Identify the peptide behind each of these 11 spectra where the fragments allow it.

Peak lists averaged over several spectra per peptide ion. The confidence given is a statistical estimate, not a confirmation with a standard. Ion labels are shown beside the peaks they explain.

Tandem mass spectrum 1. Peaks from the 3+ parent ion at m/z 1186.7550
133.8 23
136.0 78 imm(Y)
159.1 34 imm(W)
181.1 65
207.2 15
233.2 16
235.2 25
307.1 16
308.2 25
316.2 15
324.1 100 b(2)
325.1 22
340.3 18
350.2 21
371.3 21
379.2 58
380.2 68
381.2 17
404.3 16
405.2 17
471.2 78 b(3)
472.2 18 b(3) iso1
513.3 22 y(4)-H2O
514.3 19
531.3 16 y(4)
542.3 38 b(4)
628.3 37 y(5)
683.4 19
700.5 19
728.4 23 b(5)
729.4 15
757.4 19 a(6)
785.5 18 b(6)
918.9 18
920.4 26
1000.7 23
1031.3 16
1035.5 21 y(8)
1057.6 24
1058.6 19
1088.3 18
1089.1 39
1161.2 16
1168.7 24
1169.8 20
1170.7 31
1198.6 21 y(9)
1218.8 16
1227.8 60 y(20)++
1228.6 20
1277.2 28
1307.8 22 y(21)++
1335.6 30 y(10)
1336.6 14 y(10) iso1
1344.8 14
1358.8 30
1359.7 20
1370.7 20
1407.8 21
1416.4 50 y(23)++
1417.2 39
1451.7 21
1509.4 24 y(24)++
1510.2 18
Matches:
* YC(cam)FAWGC(cam)C(cam)PLEGATC(cam)C(cam)DDHYSC(cam)C(cam)PHDYP (probable)
Share of listed intensity explained: 41%; Backbone bonds with an ion: 12 of 27

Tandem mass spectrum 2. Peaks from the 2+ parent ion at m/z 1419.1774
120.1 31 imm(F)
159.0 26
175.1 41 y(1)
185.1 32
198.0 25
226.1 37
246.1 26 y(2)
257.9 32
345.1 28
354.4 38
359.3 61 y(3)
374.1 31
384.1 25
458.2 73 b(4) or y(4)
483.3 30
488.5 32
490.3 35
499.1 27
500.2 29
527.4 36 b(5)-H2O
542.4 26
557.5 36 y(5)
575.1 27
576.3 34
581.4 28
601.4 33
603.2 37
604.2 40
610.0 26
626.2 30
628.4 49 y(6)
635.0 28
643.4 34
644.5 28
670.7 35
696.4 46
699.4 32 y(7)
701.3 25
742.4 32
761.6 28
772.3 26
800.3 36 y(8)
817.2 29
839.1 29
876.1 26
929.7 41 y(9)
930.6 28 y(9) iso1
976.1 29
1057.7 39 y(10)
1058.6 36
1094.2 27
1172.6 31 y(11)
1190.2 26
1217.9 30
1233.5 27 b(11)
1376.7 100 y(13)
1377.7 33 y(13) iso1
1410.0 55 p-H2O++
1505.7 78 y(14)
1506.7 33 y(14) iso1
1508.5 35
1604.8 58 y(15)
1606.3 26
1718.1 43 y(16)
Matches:
* WVDGSTN(deam)TEELVEGFDQETAAVVLAR (confident)
Share of listed intensity explained: 43%; Backbone bonds with an ion: 14 of 25

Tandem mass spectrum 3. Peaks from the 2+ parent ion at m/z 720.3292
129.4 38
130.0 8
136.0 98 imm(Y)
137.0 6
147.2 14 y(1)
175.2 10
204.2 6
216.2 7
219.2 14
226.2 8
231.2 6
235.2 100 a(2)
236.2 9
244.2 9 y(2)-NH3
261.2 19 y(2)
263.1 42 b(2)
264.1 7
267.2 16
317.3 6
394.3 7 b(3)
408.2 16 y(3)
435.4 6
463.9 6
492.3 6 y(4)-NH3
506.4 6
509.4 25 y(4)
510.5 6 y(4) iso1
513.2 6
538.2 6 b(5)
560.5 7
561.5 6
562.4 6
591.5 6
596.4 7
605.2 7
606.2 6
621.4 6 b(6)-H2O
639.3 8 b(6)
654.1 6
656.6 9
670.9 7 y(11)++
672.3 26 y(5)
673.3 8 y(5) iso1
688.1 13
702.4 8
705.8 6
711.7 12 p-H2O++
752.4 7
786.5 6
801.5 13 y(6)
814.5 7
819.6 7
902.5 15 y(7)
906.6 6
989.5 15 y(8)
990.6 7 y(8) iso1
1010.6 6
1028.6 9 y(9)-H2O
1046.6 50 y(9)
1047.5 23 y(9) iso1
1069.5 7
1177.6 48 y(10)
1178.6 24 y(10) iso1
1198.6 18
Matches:
* VYMGSTEYTFNK (confident)
Share of listed intensity explained: 66%; Backbone bonds with an ion: 11 of 11

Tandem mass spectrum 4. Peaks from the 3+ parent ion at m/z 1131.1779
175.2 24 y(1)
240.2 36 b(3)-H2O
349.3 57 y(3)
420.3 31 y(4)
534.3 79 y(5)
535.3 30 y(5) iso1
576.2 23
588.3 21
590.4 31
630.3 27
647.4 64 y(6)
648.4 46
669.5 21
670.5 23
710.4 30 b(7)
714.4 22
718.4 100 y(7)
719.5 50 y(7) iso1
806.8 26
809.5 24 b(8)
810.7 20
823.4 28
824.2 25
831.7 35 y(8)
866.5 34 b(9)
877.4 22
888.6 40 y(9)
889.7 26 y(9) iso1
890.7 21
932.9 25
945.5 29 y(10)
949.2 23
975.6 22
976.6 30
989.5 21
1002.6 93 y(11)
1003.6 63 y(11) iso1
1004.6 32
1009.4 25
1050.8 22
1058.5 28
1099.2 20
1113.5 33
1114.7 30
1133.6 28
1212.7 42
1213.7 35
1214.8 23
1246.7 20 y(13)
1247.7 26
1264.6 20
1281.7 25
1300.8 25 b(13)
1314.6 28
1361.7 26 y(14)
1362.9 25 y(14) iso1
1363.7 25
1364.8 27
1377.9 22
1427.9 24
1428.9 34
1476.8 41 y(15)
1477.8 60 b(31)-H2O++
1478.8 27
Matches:
* VSAVTDHVGM(ox)Q(deam)ASGATTGDLDDDEGGGLALNASSR (confident)
Share of listed intensity explained: 50%; Backbone bonds with an ion: 17 of 34

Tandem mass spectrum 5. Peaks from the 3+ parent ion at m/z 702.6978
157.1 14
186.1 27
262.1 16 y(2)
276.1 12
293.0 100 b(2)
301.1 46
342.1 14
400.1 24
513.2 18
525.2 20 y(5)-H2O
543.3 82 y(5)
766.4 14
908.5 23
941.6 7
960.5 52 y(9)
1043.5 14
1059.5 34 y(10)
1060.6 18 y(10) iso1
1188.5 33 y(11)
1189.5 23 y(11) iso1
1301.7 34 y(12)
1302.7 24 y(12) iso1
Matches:
* YEIDGQVLEVSMAKPLADK (probable)
Share of listed intensity explained: 67%; Backbone bonds with an ion: 7 of 18

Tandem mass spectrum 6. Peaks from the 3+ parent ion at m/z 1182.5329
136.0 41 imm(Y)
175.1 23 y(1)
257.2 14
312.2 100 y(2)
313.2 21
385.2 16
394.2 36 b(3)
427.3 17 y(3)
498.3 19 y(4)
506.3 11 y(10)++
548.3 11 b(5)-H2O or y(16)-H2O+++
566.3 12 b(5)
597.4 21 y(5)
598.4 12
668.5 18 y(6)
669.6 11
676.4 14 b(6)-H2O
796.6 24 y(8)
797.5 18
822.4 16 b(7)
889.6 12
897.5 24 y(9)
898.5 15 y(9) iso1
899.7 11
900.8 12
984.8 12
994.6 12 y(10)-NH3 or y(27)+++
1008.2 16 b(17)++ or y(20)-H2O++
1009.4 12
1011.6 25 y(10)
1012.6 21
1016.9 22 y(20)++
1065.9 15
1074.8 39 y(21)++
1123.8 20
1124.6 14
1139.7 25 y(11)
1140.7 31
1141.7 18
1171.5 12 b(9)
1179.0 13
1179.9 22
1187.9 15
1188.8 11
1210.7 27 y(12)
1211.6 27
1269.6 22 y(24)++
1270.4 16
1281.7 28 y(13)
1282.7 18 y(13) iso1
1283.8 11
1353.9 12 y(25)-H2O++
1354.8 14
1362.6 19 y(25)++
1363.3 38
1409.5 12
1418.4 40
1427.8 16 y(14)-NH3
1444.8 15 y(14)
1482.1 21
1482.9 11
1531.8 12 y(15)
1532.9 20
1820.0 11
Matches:
* YDDATQQWYQVDTLSAQ(deam)SYAAQNTGAAVADHR (likely)
* YDDATQQWYQVDTLSAQSYAAQ(deam)NTGAAVADHR (unlikely)
* YDDATQQWYQ(deam)VDTLSAQSYAAQNTGAAVADHR (unlikely)
Positional isomers that this scan does not fully resolve.

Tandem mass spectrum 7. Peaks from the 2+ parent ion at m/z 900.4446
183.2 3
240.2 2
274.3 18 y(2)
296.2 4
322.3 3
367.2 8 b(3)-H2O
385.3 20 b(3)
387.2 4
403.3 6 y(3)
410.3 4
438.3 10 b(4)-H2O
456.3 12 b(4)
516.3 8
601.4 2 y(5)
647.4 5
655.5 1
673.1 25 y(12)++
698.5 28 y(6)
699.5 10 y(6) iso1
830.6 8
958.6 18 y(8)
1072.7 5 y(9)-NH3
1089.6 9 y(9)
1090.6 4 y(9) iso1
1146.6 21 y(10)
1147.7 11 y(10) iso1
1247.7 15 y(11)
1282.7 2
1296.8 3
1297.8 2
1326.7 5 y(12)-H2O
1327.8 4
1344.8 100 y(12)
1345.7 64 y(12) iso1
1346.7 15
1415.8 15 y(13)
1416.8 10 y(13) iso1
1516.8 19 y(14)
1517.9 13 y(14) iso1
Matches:
* WPTAPTGMEMPVVEVR (confident)
Share of listed intensity explained: 87%; Backbone bonds with an ion: 11 of 15

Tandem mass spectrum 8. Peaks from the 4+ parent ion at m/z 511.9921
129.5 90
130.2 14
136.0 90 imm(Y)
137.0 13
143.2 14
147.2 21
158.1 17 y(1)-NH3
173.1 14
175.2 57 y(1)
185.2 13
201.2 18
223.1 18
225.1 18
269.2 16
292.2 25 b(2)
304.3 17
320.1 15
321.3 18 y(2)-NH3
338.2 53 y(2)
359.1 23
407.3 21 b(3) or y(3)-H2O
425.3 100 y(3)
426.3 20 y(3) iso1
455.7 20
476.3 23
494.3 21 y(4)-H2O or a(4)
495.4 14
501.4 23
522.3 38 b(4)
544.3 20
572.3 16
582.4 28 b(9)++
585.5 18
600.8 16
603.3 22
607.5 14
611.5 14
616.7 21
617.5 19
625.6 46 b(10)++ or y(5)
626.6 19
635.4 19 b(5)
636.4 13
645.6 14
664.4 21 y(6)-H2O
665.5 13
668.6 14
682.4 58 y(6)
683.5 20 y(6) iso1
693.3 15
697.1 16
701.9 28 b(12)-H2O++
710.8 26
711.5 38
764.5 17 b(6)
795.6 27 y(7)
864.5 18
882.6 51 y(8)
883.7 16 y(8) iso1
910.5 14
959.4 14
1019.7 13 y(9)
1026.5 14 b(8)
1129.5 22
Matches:
* YKDDIEMMHSIGLSSYR (confident)
Share of listed intensity explained: 51%; Backbone bonds with an ion: 11 of 16

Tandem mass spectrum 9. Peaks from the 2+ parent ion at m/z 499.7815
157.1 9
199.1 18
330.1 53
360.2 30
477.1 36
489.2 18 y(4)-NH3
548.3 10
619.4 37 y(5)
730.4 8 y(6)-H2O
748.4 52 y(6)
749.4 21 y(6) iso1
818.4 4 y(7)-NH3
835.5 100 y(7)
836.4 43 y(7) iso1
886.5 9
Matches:
* YSELFVLK (probable)
Share of listed intensity explained: 63%; Backbone bonds with an ion: 3 of 7

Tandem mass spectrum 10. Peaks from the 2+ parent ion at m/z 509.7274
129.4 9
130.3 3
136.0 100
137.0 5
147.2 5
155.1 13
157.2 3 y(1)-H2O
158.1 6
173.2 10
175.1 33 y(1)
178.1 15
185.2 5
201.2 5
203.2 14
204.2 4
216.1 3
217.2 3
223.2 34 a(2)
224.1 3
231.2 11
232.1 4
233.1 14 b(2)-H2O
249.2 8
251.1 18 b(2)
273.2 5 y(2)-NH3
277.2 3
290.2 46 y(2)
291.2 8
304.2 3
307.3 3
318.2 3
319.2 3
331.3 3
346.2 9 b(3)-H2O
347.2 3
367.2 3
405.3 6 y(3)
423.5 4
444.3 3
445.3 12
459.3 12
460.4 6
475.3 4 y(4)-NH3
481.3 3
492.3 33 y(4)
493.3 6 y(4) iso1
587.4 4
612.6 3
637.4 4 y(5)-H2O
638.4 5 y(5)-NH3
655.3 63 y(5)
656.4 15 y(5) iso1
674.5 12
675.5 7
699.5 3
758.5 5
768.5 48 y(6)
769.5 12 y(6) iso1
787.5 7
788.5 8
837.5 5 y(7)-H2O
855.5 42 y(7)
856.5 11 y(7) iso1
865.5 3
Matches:
* YSLYSDDR (confident)
Share of listed intensity explained: 54%; Backbone bonds with an ion: 7 of 7

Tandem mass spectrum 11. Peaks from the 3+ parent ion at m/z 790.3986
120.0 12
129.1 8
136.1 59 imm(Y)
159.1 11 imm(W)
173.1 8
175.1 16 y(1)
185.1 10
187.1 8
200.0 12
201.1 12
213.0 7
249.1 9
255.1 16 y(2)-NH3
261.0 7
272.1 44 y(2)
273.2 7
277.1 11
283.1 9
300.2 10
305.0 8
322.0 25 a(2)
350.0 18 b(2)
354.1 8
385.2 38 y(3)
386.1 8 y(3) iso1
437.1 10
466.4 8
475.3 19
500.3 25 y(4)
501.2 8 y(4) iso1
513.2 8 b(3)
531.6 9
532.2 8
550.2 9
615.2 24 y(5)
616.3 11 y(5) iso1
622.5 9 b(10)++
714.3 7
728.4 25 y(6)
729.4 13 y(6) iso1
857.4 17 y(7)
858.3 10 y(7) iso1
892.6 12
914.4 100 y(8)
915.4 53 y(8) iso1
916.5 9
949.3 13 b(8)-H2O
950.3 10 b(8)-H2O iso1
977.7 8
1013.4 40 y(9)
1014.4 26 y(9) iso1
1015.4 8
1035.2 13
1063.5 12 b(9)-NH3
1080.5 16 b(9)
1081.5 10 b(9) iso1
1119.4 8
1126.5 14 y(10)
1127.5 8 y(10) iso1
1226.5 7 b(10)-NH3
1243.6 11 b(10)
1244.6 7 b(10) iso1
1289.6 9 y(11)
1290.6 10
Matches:
* WYYPANATLYLVGEIDDIPR (confident)
Share of listed intensity explained: 72%; Backbone bonds with an ion: 13 of 19

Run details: Sample organism: Zea mays. Ions fragmented via HCD. Fragment masses are of low resolution, good to about 0.5 m/z.